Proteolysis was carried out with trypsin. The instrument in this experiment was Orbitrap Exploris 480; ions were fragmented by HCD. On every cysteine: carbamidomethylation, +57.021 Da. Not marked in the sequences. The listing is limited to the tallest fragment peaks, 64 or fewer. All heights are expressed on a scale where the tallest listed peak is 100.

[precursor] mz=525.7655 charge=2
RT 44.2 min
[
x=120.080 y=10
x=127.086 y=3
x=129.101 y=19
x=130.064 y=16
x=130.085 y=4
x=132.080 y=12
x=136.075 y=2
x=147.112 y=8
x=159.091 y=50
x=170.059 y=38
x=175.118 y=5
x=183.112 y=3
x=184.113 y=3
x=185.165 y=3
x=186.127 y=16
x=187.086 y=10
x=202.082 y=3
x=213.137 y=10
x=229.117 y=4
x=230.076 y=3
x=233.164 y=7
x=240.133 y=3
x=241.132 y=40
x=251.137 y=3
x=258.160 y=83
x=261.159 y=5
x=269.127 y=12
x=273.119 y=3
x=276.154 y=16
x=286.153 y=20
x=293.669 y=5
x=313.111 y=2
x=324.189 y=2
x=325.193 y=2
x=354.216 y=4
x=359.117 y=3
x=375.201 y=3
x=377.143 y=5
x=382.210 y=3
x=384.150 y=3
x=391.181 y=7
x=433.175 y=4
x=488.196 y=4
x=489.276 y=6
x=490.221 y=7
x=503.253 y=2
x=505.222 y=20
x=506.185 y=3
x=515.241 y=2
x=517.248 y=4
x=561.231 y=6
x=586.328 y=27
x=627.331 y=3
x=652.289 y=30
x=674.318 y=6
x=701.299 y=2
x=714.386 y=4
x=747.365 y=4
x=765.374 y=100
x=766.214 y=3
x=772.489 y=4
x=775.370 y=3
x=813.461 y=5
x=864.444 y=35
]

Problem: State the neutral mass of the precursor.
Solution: First m/z − 1.00728, then × 2: 1049.516 Da.

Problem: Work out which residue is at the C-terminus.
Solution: Lysine, K.

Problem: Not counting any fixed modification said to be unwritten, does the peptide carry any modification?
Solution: The answer is no.

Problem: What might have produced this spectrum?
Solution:
  WVLFNDEK - secure

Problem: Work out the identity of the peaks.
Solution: [(120.080, "immonium F"), (129.101, "y1-H2O"), (130.085, "y1-NH3"), (147.112, "y1"), (159.091, "immonium W"), (202.082, "int ND-CO"), (230.076, "int ND"), (233.164, "int LF-CO"), (258.160, "a2"), (261.159, "int LF"), (276.154, "y2"), (286.153, "b2"), (359.117, "int NDE"), (375.201, "int LFN"), (377.143, "int FND"), (391.181, "y3"), (488.196, "y4-NH3"), (505.222, "y4"), (506.185, "int FNDE"), (517.248, "precursor-NH3++"), (652.289, "y5"), (747.365, "y6-H2O"), (765.374, "y6"), (775.370, "b6"), (864.444, "y7")]

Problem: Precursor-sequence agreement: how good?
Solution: The computed m/z is 525.7664; the error is therefore -1.7 ppm.

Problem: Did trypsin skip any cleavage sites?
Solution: Missed sites: 0.

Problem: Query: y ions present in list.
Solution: y1, y2, y3, y4, y5, y6 and y7.